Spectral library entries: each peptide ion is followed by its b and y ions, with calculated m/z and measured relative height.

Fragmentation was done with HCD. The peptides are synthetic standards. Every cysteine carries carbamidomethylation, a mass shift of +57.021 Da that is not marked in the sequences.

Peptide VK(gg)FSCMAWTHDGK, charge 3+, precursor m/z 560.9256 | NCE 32
mz=147.113 i=44 annotation=y1
mz=204.134 i=38 annotation=y2
mz=279.138 i=10 annotation=y5++
mz=319.161 i=37 annotation=y3
mz=342.214 i=19 annotation=b2
mz=372.177 i=40 annotation=y6++
mz=407.696 i=7 annotation=y7++
mz=456.220 i=76 annotation=y4
mz=489.282 i=13 annotation=b3
mz=553.231 i=8 annotation=y9++
mz=557.268 i=98 annotation=y5
mz=576.314 i=14 annotation=b4
mz=596.747 i=6 annotation=y10++
mz=670.282 i=19 annotation=y11++
mz=736.345 i=70 annotation=b5
mz=743.347 i=100 annotation=y6
mz=791.350 i=15 annotation=y12++
mz=814.384 i=74 annotation=y7
mz=867.385 i=28 annotation=b6
mz=938.422 i=14 annotation=b7
mz=945.425 i=26 annotation=y8
mz=1105.455 i=9 annotation=y9
mz=1192.487 i=14 annotation=y10

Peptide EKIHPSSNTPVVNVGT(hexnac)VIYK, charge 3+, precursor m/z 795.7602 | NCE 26
mz=147.113 i=6 annotation=y1
mz=310.176 i=22 annotation=y2
mz=423.260 i=15 annotation=y3
mz=497.751 i=29 annotation=b9++
mz=508.288 i=81 annotation=b4
mz=522.329 i=6 annotation=y4
mz=546.278 i=30 annotation=b10++
mz=595.812 i=94 annotation=b11++
mz=645.346 i=92 annotation=b12++
mz=702.367 i=55 annotation=b13++
mz=751.902 i=100 annotation=b14++
mz=780.412 i=20 annotation=b15++
mz=883.477 i=81 annotation=y6
mz=939.496 i=7 annotation=y16++
mz=982.546 i=16 annotation=y7
mz=994.495 i=69 annotation=b9
mz=1096.589 i=56 annotation=y8
mz=1190.616 i=22 annotation=b11
mz=1195.657 i=33 annotation=y9
mz=1289.685 i=20 annotation=b12

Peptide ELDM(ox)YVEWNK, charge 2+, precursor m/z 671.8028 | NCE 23
mz=147.113 i=23 annotation=y1
mz=243.134 i=17 annotation=b2
mz=261.156 i=42 annotation=y2
mz=358.161 i=19 annotation=b3
mz=447.235 i=49 annotation=y3
mz=493.226 i=18 annotation=y7++
mz=550.740 i=29 annotation=y8++
mz=576.278 i=100 annotation=y4
mz=675.346 i=65 annotation=y5
mz=767.328 i=13 annotation=b6
mz=838.409 i=62 annotation=y6
mz=896.371 i=7 annotation=b7
mz=985.445 i=34 annotation=y7
mz=1100.472 i=77 annotation=y8

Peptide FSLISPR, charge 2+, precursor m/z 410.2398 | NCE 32
mz=175.119 i=18 annotation=y1
mz=235.108 i=24 annotation=b2
mz=272.172 i=14 annotation=y2
mz=348.192 i=2 annotation=b3
mz=359.204 i=65 annotation=y3
mz=472.288 i=100 annotation=y4
mz=585.372 i=92 annotation=y5
mz=672.404 i=86 annotation=y6

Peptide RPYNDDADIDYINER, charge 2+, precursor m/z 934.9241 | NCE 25
mz=175.119 i=24 annotation=y1
mz=254.161 i=28 annotation=b2
mz=304.162 i=3 annotation=y2
mz=646.294 i=37 annotation=b5
mz=694.352 i=100 annotation=y5
mz=761.321 i=47 annotation=b6
mz=809.379 i=4 annotation=y6
mz=922.463 i=45 annotation=y7
mz=947.385 i=50 annotation=b8
mz=1108.527 i=31 annotation=y9
mz=1175.496 i=74 annotation=b10
mz=1223.554 i=28 annotation=y10
mz=1338.560 i=3 annotation=b11
mz=1452.624 i=4 annotation=y12
mz=1615.687 i=15 annotation=y13
mz=1694.729 i=7 annotation=b14
mz=1712.740 i=7 annotation=y14

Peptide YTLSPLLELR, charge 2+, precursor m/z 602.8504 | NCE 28
mz=175.119 i=2 annotation=y1
mz=265.118 i=36 annotation=b2
mz=288.203 i=6 annotation=y2
mz=370.737 i=28 annotation=y6++
mz=378.202 i=4 annotation=b3
mz=414.253 i=6 annotation=y7++
mz=417.246 i=5 annotation=y3
mz=465.234 i=12 annotation=b4
mz=470.795 i=1 annotation=y8++
mz=530.330 i=6 annotation=y4
mz=643.414 i=4 annotation=y5
mz=740.466 i=100 annotation=y6
mz=827.499 i=61 annotation=y7
mz=940.583 i=62 annotation=y8
mz=1041.630 i=10 annotation=y9

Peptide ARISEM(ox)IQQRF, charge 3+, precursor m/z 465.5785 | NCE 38
mz=166.086 i=4 annotation=y1
mz=214.634 i=1 annotation=b4++
mz=228.146 i=16 annotation=b2
mz=279.156 i=3 annotation=b5++
mz=322.187 i=10 annotation=y2
mz=341.230 i=10 annotation=b3
mz=352.673 i=4 annotation=b6++
mz=428.262 i=23 annotation=b4
mz=450.246 i=43 annotation=y3
mz=557.304 i=100 annotation=b5
mz=578.305 i=72 annotation=y4
mz=691.389 i=23 annotation=y5
mz=704.340 i=32 annotation=b6
mz=817.424 i=2 annotation=b7

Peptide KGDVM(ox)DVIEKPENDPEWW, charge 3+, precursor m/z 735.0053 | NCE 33
mz=186.124 i=3 annotation=b2
mz=205.097 i=100 annotation=y1
mz=301.151 i=12 annotation=b3
mz=391.176 i=34 annotation=y2
mz=400.219 i=11 annotation=b4
mz=547.254 i=6 annotation=b5
mz=617.272 i=4 annotation=y4
mz=662.281 i=15 annotation=b6
mz=679.337 i=6 annotation=b12++
mz=736.359 i=6 annotation=b13++
mz=761.350 i=23 annotation=b7
mz=771.367 i=2 annotation=y12++
mz=793.872 i=33 annotation=b14++
mz=842.398 i=2 annotation=b15++
mz=874.434 i=16 annotation=b8
mz=906.920 i=28 annotation=b16++
mz=999.959 i=4 annotation=b17++
mz=1003.477 i=13 annotation=b9
mz=1131.571 i=8 annotation=b10
mz=1357.667 i=2 annotation=b12

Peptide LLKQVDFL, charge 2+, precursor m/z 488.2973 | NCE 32
mz=132.102 i=100 annotation=y1
mz=227.175 i=21 annotation=b2
mz=279.170 i=47 annotation=y2
mz=349.216 i=20 annotation=b6++
mz=355.270 i=8 annotation=b3
mz=483.329 i=27 annotation=b4
mz=582.397 i=18 annotation=b5
mz=621.324 i=3 annotation=y5
mz=697.424 i=63 annotation=b6
mz=749.419 i=67 annotation=y6
mz=844.493 i=32 annotation=b7
mz=862.503 i=22 annotation=y7

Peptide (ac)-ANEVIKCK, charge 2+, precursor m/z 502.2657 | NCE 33
mz=147.113 i=17 annotation=y1
mz=228.098 i=56 annotation=b2
mz=274.665 i=1 annotation=y4++
mz=307.143 i=100 annotation=y2
mz=324.199 i=5 annotation=y5++
mz=357.140 i=78 annotation=b3
mz=388.720 i=12 annotation=y6++
mz=429.213 i=2 annotation=b7++
mz=435.238 i=59 annotation=y3
mz=445.742 i=41 annotation=y7++
mz=456.209 i=26 annotation=b4
mz=548.323 i=75 annotation=y4
mz=569.293 i=3 annotation=b5
mz=647.391 i=62 annotation=y5
mz=776.433 i=22 annotation=y6
mz=857.419 i=3 annotation=b7
mz=890.476 i=10 annotation=y7

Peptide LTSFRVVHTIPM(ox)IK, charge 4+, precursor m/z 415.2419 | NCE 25
mz=147.113 i=4 annotation=y1
mz=215.139 i=6 annotation=b2
mz=252.646 i=3 annotation=y4++
mz=260.197 i=2 annotation=y2
mz=347.866 i=1 annotation=b9+++
mz=407.232 i=1 annotation=y3
mz=428.241 i=3 annotation=y7++
mz=470.772 i=7 annotation=b8++
mz=481.943 i=26 annotation=y12+++
mz=504.285 i=49 annotation=y4
mz=504.618 i=1 annotation=b13+++
mz=515.625 i=100 annotation=y13+++
mz=521.296 i=11 annotation=b9++
mz=617.369 i=5 annotation=y5
mz=678.895 i=2 annotation=y11++
mz=699.882 i=1 annotation=b12++
mz=718.417 i=8 annotation=y6
mz=722.411 i=1 annotation=y12++
mz=803.477 i=2 annotation=b7
mz=855.476 i=1 annotation=y7

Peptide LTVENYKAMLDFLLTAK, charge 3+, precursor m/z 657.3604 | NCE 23
mz=147.113 i=2 annotation=y1
mz=215.139 i=22 annotation=b2
mz=432.282 i=4 annotation=y4
mz=460.248 i=4 annotation=b8++
mz=545.366 i=4 annotation=y5
mz=582.310 i=4 annotation=b10++
mz=625.862 i=4 annotation=y11++
mz=639.824 i=4 annotation=b11++
mz=692.434 i=4 annotation=y6
mz=707.394 i=4 annotation=y12++
mz=764.416 i=17 annotation=y13++
mz=807.461 i=13 annotation=y7
mz=828.937 i=39 annotation=y14++
mz=878.471 i=100 annotation=y15++
mz=919.488 i=4 annotation=b8
mz=920.545 i=11 annotation=y8
mz=928.995 i=35 annotation=y16++
mz=1050.529 i=4 annotation=b9
mz=1122.623 i=4 annotation=y10

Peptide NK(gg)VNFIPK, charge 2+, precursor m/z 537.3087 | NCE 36
mz=147.113 i=15 annotation=y1
mz=244.166 i=100 annotation=y2
mz=357.188 i=13 annotation=b2
mz=357.250 i=5 annotation=y3
mz=456.257 i=9 annotation=b3
mz=480.287 i=1 annotation=y7++
mz=504.318 i=2 annotation=y4
mz=570.299 i=3 annotation=b4
mz=618.361 i=9 annotation=y5
mz=830.452 i=3 annotation=b6
mz=959.567 i=2 annotation=y7

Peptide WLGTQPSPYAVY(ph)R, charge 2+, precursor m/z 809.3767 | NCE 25
mz=175.119 i=4 annotation=y1
mz=300.171 i=10 annotation=b2
mz=357.192 i=4 annotation=b3
mz=424.689 i=1 annotation=y6++
mz=458.240 i=3 annotation=b4
mz=516.731 i=13 annotation=y8++
mz=580.760 i=3 annotation=y9++
mz=586.298 i=18 annotation=b5
mz=659.795 i=8 annotation=y11++
mz=716.337 i=5 annotation=y12++
mz=770.383 i=1 annotation=b7
mz=848.370 i=11 annotation=y6
mz=935.402 i=6 annotation=y7
mz=1032.455 i=100 annotation=y8
mz=1261.561 i=4 annotation=y10
mz=1318.583 i=15 annotation=y11